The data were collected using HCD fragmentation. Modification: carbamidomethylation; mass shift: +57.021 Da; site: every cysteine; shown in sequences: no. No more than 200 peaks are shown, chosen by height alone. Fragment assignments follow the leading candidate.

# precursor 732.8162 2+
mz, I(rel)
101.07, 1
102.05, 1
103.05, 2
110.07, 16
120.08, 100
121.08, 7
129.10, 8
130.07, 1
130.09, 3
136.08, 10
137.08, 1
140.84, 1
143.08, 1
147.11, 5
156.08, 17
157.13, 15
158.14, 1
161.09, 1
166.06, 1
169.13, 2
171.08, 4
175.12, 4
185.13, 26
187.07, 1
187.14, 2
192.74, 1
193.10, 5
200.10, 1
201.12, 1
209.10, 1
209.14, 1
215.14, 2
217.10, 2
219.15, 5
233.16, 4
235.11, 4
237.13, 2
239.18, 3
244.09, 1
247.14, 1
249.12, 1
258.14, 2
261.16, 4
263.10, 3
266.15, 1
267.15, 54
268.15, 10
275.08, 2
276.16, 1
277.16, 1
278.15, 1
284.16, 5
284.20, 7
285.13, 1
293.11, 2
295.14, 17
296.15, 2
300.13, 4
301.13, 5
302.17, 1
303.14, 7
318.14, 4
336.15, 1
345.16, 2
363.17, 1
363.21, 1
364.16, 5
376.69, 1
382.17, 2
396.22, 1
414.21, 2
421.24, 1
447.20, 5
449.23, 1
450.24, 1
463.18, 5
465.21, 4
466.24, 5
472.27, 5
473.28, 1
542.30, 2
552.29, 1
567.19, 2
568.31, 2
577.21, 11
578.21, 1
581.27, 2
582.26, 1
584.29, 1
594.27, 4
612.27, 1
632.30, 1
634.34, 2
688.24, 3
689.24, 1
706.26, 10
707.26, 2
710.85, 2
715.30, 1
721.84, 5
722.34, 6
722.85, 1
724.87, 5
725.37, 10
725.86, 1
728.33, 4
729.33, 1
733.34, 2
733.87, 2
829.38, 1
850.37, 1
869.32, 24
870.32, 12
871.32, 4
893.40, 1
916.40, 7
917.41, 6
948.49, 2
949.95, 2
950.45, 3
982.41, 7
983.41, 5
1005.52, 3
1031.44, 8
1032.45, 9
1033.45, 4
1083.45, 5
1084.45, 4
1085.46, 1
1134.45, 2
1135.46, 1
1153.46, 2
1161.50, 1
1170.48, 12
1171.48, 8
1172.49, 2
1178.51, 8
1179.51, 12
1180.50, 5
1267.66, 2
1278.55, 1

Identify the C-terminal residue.
Histidine [H].

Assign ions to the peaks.
y(1) at 156.08 | y(2) at 303.14 | y(3) at 463.18 | y(4) at 577.21 | y(5) at 706.26 | y(6) at 869.32 | y(7) at 982.41 | y(8) at 1083.45 | y(9) at 1170.48 | b(2) at 295.14 | b(3) at 382.17 | y(2)-H2O at 285.13 | y(5)-H2O at 688.24 | y(9)-NH3 at 1153.46 | b(3)-H2O at 364.16 | b(4)-H2O at 465.21 | a(2) at 267.15 | internal TL-CO at 187.14 | internal TL at 215.14 | internal FS-H2O at 217.10 | internal FS at 235.11 | internal EN at 244.09 | internal NC at 275.08 | internal LY at 277.16 | internal STL-H2O at 284.16 | internal YE at 293.11 | internal STL at 302.17 | internal YENC at 567.19 | imm(E) at 102.05 | imm(H) at 110.07 | imm(F) at 120.08 | imm(Y) at 136.08 | imm(F) M+1 at 121.08 | imm(Y) M+1 at 137.08 | a(2) M+1 at 268.15 | b(2) M+1 at 296.15 | y(4) M+1 at 578.21 | y(5)-H2O M+1 at 689.24 | y(6) M+1 at 870.32 | y(7) M+1 at 983.41 | y(8) M+1 at 1084.45 | y(8) M+2 at 1085.46 | y(9) M+1 at 1171.48 | y(9) M+2 at 1172.49

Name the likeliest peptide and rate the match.
FFSTLYENCFH
Assignment confidence: 0.99
Alternative assignments: none close
Likely also present: ALVFDSTFDQYR/2 at m/z 731.35, with y(1) at 175.12 | b(2) at 185.13 | b(3) at 284.20 | y(3) at 466.24 | y(4) at 581.27 | y(5) at 728.33 | y(6) at 829.38 | y(8) at 1031.44 | y(9) at 1178.51